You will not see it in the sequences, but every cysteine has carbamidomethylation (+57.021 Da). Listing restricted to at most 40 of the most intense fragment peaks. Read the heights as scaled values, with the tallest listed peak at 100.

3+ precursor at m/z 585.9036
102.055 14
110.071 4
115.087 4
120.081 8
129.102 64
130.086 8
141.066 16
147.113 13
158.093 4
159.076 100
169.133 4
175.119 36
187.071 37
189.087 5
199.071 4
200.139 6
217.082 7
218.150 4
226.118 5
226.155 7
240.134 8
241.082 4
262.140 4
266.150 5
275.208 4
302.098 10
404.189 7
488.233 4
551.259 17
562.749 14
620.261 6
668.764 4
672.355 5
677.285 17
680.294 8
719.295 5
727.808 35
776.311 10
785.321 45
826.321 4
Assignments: 102.055 (immonium E); 120.081 (immonium F); 158.093 (y1-NH3); 159.076 (a2); 175.119 (y1); 187.071 (b2); 189.087 (internal-DT-CO); 199.071 (internal-DT-H2O); 217.082 (internal-DT); 302.098 (b3); 404.189 (y3); 551.259 (y4); 562.749 (y8^2); 620.261 (y9^2); 668.764 (y10-NH3^2); 677.285 (y10^2); 680.294 (y5); 719.295 (y11-NH3^2); 727.808 (y11^2); 776.311 (y12-H2O^2); 785.321 (y12^2)
Peptide call: DADTNDRCQEFNDR 0.99
Mods: only the fixed ones
Chemical formula: C67H102N24O30S
Intensity explained: 69%
From protein: Synaptotagmin-3 (SYT3, Q9BQG1)
Protein positions: 26-39
Protein's organism: Homo sapiens
Stretches of unproven order: D1-A2, R7-Q9, N12-D13

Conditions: The sample was prepared from Homo sapiens. Sample conditions: run type: fraction series; material: post-mortem brain tissue; clinical group: dementia; fraction: ERLIC fraction 17. Peptides were generated by digestion with trypsin. The peptide ions were fragmented by HCD.